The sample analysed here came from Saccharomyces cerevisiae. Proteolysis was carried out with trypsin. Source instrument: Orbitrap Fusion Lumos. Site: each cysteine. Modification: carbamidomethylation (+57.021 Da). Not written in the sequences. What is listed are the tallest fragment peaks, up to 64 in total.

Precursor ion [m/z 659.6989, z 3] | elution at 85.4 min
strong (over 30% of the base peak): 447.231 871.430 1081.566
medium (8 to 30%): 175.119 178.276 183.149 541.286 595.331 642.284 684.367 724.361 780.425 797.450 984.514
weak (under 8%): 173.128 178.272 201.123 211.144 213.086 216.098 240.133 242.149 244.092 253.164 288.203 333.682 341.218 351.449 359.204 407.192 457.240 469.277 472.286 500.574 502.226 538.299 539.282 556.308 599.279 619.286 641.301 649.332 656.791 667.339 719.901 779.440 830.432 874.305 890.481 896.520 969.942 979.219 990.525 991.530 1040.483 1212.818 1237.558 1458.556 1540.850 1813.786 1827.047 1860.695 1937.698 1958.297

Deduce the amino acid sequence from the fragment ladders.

Precursor record: m/z 659.6989 | charge 3+ | neutral mass 1976.075 Da.

y series, C-terminal end first, starting from the mass of water plus a proton (19.018):
y1 175.119: +156.101 = R
y2 288.203: +113.084 = L/I
y(n) 667.339: +379.136 = an unresolved gap
y(n) 724.361: +57.022 = G
y(n) 871.430: +147.069 = F
y(n) 984.514: +113.084 = L/I
y(n) 1081.566: +97.052 = P
Beyond the last y ion, up to the whole peptide (MH+): 895.52 = an unresolved gap

b ions in order from the N-terminus, measured from a proton (1.007):
b2 242.149: +241.142 = a mass that would fit L/I + Q
b3 341.218: +99.069 = V
b4 469.277: +128.059 = Q
b5 556.308: +87.031 = S
b6 684.367: +128.059 = Q
b7 797.450: +113.083 = L/I
b8 896.520: +99.070 = V

Result: <gap 241.142>VQSQLVPLFG<gap 379.136>LR, incomplete where a mass is shown. Read L as L or I.

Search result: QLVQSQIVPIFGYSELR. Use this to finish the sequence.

The gap of 241.142 is QL, calculated 241.143.
The gap of 379.136 is YSE, calculated 379.138.
The peptide's calculated mass is 1976.073 Da.

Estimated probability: 0.99
Fragment ions:
175.119 → y1
183.149 → internal-PI-CO
211.144 → internal-PI
216.098 → internal-QS
242.149 → b2
288.203 → y2
341.218 → b3
457.240 → internal-QSQI
469.277 → b4
538.299 → b5-H2O
539.282 → b5-NH3
541.286 → y9++
556.308 → b5
649.332 → y5-H2O
667.339 → y5
684.367 → b6
724.361 → y6
779.440 → b7-H2O
780.425 → b7-NH3
797.450 → b7
871.430 → y7
896.520 → b8
984.514 → y8
1081.566 → y9